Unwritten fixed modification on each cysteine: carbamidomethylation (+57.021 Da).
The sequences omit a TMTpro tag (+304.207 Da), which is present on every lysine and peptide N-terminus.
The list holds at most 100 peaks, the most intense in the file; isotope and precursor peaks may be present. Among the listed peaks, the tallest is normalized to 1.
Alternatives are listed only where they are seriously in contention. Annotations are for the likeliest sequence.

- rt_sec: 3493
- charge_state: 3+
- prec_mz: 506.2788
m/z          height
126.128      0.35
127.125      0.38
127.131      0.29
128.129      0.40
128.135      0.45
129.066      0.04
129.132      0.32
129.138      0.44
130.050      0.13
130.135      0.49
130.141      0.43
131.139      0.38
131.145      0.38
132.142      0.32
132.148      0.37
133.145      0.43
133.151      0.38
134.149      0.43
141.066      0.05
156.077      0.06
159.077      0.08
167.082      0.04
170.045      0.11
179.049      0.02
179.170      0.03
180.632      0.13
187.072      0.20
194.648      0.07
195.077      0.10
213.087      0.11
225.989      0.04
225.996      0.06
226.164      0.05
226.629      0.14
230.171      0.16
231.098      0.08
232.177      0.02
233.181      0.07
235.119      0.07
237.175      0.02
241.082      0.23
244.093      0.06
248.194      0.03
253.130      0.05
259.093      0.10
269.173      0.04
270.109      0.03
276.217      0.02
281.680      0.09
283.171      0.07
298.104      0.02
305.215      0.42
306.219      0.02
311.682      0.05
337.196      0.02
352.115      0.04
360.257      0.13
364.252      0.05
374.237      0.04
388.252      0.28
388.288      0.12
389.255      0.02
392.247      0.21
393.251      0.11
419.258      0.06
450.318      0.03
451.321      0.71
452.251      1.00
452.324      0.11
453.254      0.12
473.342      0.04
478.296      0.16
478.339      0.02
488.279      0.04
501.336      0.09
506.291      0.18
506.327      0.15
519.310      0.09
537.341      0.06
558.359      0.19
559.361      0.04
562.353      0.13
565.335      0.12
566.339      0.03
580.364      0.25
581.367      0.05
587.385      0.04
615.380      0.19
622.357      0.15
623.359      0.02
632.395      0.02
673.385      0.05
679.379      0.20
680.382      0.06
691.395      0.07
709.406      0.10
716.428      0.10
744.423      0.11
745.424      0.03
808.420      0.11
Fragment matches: y1 at 451.321, y1++ at 226.164, y2 at 580.364, y3 at 709.406, b1 at 452.251, b2 at 565.335, b3 at 622.357, b4 at 679.379, b5 at 808.420, y2-H2O at 562.353, y2-H2O++ at 281.680, y3-H2O at 691.395, b2-CH4SO at 501.336, b3-CH4SO at 558.359, b4-CH4SO at 615.380, b5-CH4SO at 744.423, a2 at 537.341, GGE internal at 244.093, intact tag at 305.215, reporter at 126.128, reporter at 127.125, reporter at 127.131, reporter at 128.129, reporter at 128.135, reporter at 129.132, reporter at 129.138, reporter at 130.135, reporter at 130.141, reporter at 131.139, reporter at 131.145, reporter at 132.142, reporter at 132.148, reporter at 133.145, reporter at 133.151, reporter at 134.149, intact tag 13C at 306.219, y1 13C at 452.324, b1 13C at 453.254, b3-CH4SO 13C at 559.361, b2 13C at 566.339, y2 13C at 581.367, b3 13C at 623.359, b4 13C at 680.382, b5-CH4SO 13C at 745.424
Suggested sequence: M[+15.9949]LGGEEEK (very strong, 99%)
Modifications: oxidation on M1
Chemical formula: C52[13C]14H111N11[15N]4O22S
Calculated mass: 1515.8100 Da
Precursor mass error: +3.0 ppm
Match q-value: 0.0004
Taxon: Rattus norvegicus
Observed mass: 1515.815 Da

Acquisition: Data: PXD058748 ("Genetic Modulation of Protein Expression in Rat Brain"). The sample comes from Rattus norvegicus. The sample: material: whole brain. Enzyme: trypsin. Setup: Orbitrap Fusion, HCD.